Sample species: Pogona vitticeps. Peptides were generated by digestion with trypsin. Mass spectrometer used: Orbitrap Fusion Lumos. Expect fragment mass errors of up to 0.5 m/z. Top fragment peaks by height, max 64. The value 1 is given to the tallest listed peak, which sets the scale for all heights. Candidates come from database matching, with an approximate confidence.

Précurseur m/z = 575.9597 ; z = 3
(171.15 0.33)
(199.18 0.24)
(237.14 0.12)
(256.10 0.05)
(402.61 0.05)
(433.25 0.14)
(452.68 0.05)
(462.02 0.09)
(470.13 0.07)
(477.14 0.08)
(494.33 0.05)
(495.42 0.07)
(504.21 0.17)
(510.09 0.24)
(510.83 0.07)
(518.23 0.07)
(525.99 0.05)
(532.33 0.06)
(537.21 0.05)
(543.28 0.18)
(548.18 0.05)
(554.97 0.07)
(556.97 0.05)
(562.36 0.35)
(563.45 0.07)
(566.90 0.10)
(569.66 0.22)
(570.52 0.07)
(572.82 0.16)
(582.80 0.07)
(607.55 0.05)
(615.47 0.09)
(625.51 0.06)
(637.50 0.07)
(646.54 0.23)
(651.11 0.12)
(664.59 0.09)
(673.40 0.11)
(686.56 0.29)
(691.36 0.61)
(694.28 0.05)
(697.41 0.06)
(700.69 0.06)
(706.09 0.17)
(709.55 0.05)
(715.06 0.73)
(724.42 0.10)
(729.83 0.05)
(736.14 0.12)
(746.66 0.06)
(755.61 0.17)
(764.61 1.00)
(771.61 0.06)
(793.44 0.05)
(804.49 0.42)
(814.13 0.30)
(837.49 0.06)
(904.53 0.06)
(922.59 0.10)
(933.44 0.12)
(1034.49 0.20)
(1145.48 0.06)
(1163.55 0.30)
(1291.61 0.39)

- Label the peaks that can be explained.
  433.25 (y3 +ERE); 562.36 (y4 +E); 691.36 (y5 +E); 804.49 (y6 +L); 933.44 (y7 +E); 1034.49 (y8 +T); 1163.55 (y9 +E); 1291.61 (y10 +K); 646.54 (y10++); 715.06 (y11++ +H); 477.14 (y11+++); 764.61 (y12++ +V); 814.13 (y13++ +V); 543.28 (y13+++); 199.18 (b2 +VV); 563.45 (b5 +VHK); 793.44 (b7 +ET); 922.59 (b8 +E); 462.02 (b8++); 673.40 (y5-H2O); 637.50 (y10-H2O++); 706.09 (y11-H2O++); 755.61 (y12-H2O++); 904.53 (b8-H2O); 171.15 (a2); 510.09 (y12+++ or b9-NH3++)

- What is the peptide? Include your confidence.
  VVVHKETELEEERE
Match confidence: very high

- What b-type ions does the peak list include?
  b2, b5, b7 and b8.

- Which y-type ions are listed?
  y3, y4, y5, y6, y7, y8, y9, y10, y11, y12 and y13.

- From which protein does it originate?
  Band 4.1-like protein 2 isoform X2 (EPB41L2, A0A6J0TD99), residues 1036 to 1049.